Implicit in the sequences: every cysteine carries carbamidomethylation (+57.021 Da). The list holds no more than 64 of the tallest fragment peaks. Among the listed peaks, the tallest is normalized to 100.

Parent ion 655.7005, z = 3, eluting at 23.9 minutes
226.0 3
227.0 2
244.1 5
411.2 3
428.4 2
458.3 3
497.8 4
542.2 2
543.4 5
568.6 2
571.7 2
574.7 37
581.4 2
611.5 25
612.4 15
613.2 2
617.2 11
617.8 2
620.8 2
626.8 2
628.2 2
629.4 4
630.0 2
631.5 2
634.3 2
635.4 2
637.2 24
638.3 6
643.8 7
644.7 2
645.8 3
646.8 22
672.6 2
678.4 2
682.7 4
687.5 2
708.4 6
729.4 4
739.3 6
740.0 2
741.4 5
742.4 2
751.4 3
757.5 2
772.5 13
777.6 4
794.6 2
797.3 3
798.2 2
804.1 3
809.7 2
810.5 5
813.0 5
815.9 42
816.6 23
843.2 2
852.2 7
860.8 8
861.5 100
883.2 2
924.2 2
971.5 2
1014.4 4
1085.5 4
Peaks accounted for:
497.8	y10^2+
574.7	y16^3+ or b16^3+
611.5	y17-H2O^3+
617.2	y12-H2O^2+ or y17^3+
629.4	b11^2+
637.2	y6
638.3	y6 iso1
708.4	y7
739.3	y14^2+
813.0	y15^2+
861.5	y16^2+ or b16^2+
971.5	b8
Leading candidate: DQPFLLKEGTKAPAPQPK
ID confidence: almost certain, 99%
Modified residues: none | Formula: C90H145N23O26 | Mass error: +3.3 ppm | Intensity explained: 48% | Source protein: ATP-dependent RNA helicase CshA (C8U37_11537, A0A2T5IGJ4) | Organism: Trichococcus patagoniensis | Neutral mass: 1964.080 Da

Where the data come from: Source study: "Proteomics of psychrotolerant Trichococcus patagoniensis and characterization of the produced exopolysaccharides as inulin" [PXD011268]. The sample under study is from Trichococcus patagoniensis. Sample conditions: strain: DSM 18806T; material: cells; treatment: growth at 0 °C; extract: French press lysate, in-gel tryptic digest; fraction: gel slice b. Cleavage enzyme: trypsin. Instrument: LTQ Orbitrap; fragmentation: CID. Fragment m/z values are accurate only to about 0.5.